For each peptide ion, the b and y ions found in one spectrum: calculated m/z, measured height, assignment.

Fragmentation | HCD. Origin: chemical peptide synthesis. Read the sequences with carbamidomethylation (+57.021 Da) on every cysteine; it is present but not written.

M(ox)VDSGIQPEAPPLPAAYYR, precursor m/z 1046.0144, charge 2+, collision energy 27
(175.12 : 34) y1
(247.11 : 85) b2
(338.18 : 57) y2
(362.14 : 127) b3
(449.17 : 74) b4
(501.25 : 82) y3
(506.19 : 125) b5
(524.28 : 52) y9++
(559.80 : 3) y10++
(572.28 : 40) y4
(619.28 : 291) b6
(643.32 : 15) y5
(672.85 : 36) y12++
(736.88 : 24) y13++
(740.37 : 345) y6
(747.33 : 377) b7
(853.46 : 9) y7
(865.45 : 6) y16++
(950.51 : 61) y8
(973.43 : 34) b9
(1044.47 : 190) b10
(1047.56 : 954) y9
(1118.60 : 145) y10
(1141.52 : 10) b11
(1247.64 : 32) y11
(1344.69 : 999) y12
(1351.66 : 30) b13
(1472.75 : 182) y13
(1519.75 : 3) b15
(1585.84 : 27) y14
(1590.78 : 4) b16
(1642.86 : 29) y15
(1729.89 : 12) y16
(1844.92 : 13) y17

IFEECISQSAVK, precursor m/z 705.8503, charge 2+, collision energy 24
(147.11 : 239) y1
(246.18 : 59) y2
(261.16 : 540) b2
(317.22 : 56) y3
(390.20 : 196) b3
(404.25 : 135) y4
(446.73 : 35) y8++
(519.24 : 116) b4
(532.31 : 85) y5
(575.77 : 96) y10++
(619.34 : 999) y6
(649.31 : 317) y11++
(679.28 : 99) b5
(732.43 : 230) y7
(792.36 : 83) b6
(892.46 : 394) y8
(1021.50 : 341) y9
(1150.54 : 635) y10
(1297.61 : 102) y11

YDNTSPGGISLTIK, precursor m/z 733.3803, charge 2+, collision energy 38
(147.11 : 328) y1
(260.20 : 143) y2
(279.10 : 649) b2
(361.24 : 232) y3
(393.14 : 179) b3
(443.27 : 88) y9++
(474.33 : 76) y4
(561.36 : 443) y5
(731.47 : 82) y7
(788.49 : 251) y8
(885.54 : 999) y9
(972.57 : 275) y10

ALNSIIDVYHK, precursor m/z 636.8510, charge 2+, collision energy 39
(147.11 : 159) y1
(185.13 : 614) b2
(284.17 : 999) y2
(299.17 : 172) b3
(386.20 : 110) b4
(447.24 : 467) y3
(546.30 : 317) y4
(661.33 : 371) y5
(774.41 : 523) y6
(887.50 : 140) y7
(974.53 : 159) y8
(1088.57 : 96) y9

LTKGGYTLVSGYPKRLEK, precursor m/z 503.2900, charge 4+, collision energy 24
(147.11 : 11) y1
(215.14 : 45) b2
(276.16 : 4) y2
(310.67 : 7) b6++
(343.23 : 11) b3
(359.87 : 27) y9+++
(361.20 : 68) b7++
(385.75 : 33) y6++
(392.90 : 142) y10+++
(417.74 : 88) b8++
(430.59 : 47) y11+++
(457.28 : 3) b5
(464.27 : 34) y12+++
(467.27 : 52) b9++
(467.28 : 52) y7++
(495.79 : 157) y8++
(510.79 : 19) b10++
(539.30 : 999) b11++
(539.31 : 999) y9++
(545.34 : 3) y4
(556.64 : 4) y15+++
(588.84 : 973) y10++
(599.34 : 64) y16+++
(620.34 : 89) b6
(622.02 : 9) b17+++
(633.02 : 165) y17+++
(645.38 : 257) y11++
(695.91 : 40) y12++
(721.39 : 191) b7
(770.49 : 29) y6
(834.46 : 169) y15++
(834.47 : 169) b8
(933.54 : 7) b9
(933.55 : 7) y7
(1077.59 : 3) b11
(1077.61 : 3) y9

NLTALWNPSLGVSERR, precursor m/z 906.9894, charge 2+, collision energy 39
(175.12 : 719) y1
(228.13 : 999) b2
(329.18 : 306) b3
(331.22 : 218) y2
(400.22 : 207) b4
(500.78 : 174) y9++
(513.30 : 112) b5
(547.29 : 73) y4
(557.80 : 106) y10++
(650.84 : 70) y11++
(699.38 : 65) b6
(703.38 : 76) y6
(707.38 : 53) y12++
(742.90 : 51) y13++
(793.43 : 63) y14++
(813.43 : 41) b7
(903.50 : 39) y8
(1000.55 : 273) y9
(1114.60 : 115) y10
(1300.68 : 120) y11
(1353.72 : 69) b13
(1413.76 : 35) y12

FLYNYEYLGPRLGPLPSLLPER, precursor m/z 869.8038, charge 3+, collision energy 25
(175.12 : 25) y1
(261.16 : 593) b2
(401.21 : 26) y3
(406.24 : 104) y7++
(424.22 : 100) b3
(511.31 : 18) y9++
(538.27 : 106) b4
(539.82 : 22) y10++
(701.33 : 101) b5
(714.41 : 22) y6
(722.94 : 253) y13++
(751.45 : 905) y14++
(793.90 : 22) b13++
(807.99 : 378) y15++
(811.47 : 204) y7
(830.37 : 51) b6
(842.43 : 50) b14++
(889.52 : 484) y16++
(898.97 : 26) b15++
(954.04 : 653) y17++
(993.44 : 39) b7
(1021.60 : 25) y9
(1035.57 : 496) y18++
(1078.63 : 40) y10
(1092.59 : 621) y19++
(1106.52 : 58) b8
(1163.54 : 22) b9
(1174.13 : 999) y20++
(1230.67 : 47) y21++

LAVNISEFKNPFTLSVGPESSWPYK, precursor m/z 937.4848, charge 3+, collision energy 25
(147.11 : 42) y1
(185.13 : 169) b2
(284.20 : 77) b3
(310.18 : 22) y2
(398.24 : 191) b4
(407.23 : 357) y3
(497.24 : 176) y8++
(511.32 : 202) b5
(525.75 : 69) y9++
(558.81 : 31) b10++
(575.28 : 53) y10++
(593.31 : 65) y4
(598.36 : 40) b6
(607.33 : 42) b11++
(618.80 : 19) y11++
(675.34 : 37) y12++
(680.34 : 40) y5
(680.87 : 39) b12++
(727.40 : 47) b7
(731.39 : 127) b13++
(767.37 : 71) y6
(787.93 : 53) b14++
(831.45 : 80) b15++
(847.92 : 21) y15++
(874.47 : 51) b8
(896.41 : 19) y7
(909.49 : 60) b17++
(993.47 : 471) y8
(1002.56 : 30) b9
(1042.53 : 40) y18++
(1050.49 : 999) y9
(1107.05 : 30) y19++
(1116.60 : 99) b10
(1149.56 : 205) y10
(1150.57 : 241) y20++
(1207.11 : 39) y21++
(1236.59 : 251) y11
(1264.13 : 54) y22++
(1313.66 : 18) y23++
(1349.67 : 81) y12
(1360.73 : 41) b12
(1450.72 : 92) y13
(1461.77 : 24) b13
(1694.84 : 18) y15

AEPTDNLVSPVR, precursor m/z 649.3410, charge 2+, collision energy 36
(175.12 : 240) y1
(201.09 : 224) b2
(274.19 : 19) y2
(298.14 : 26) b3
(371.24 : 266) y3
(399.19 : 18) b4
(458.27 : 845) y4
(500.77 : 9) y9++
(549.30 : 422) y10++
(557.34 : 999) y5
(670.42 : 345) y6
(784.47 : 578) y7
(899.49 : 736) y8
(1000.54 : 735) y9
(1097.59 : 771) y10

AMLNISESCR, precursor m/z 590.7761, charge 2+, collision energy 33
(175.12 : 128) y1
(203.08 : 472) b2
(316.17 : 84) b3
(335.15 : 25) y2
(422.18 : 147) y3
(430.21 : 101) b4
(543.30 : 42) b5
(551.22 : 162) y4
(638.26 : 999) y5
(751.34 : 388) y6
(865.38 : 621) y7
(978.47 : 326) y8
(1109.51 : 8) y9

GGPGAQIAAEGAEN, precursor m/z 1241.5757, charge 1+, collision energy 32
(212.10 : 148) b3
(269.12 : 292) b4
(340.16 : 999) b5
(468.22 : 975) b6
(519.20 : 104) y5
(581.30 : 640) b7
(590.24 : 50) y6
(652.34 : 458) b8
(661.28 : 45) y7
(723.38 : 304) b9
(774.36 : 54) y8
(852.42 : 165) b10
(909.44 : 98) b11
(980.48 : 59) b12
(1109.52 : 51) b13
(1127.53 : 141) y12

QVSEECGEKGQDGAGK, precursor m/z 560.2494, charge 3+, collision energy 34
(147.11 : 122) y1
(204.13 : 125) y2
(332.19 : 240) y4
(380.70 : 72) y8++
(445.22 : 72) y9++
(447.22 : 110) y5
(473.73 : 175) y10++
(553.75 : 263) y11++
(618.27 : 409) y12++
(632.30 : 207) y7
(682.79 : 92) y13++
(726.31 : 999) y14++
(760.39 : 80) y8
(946.46 : 68) y10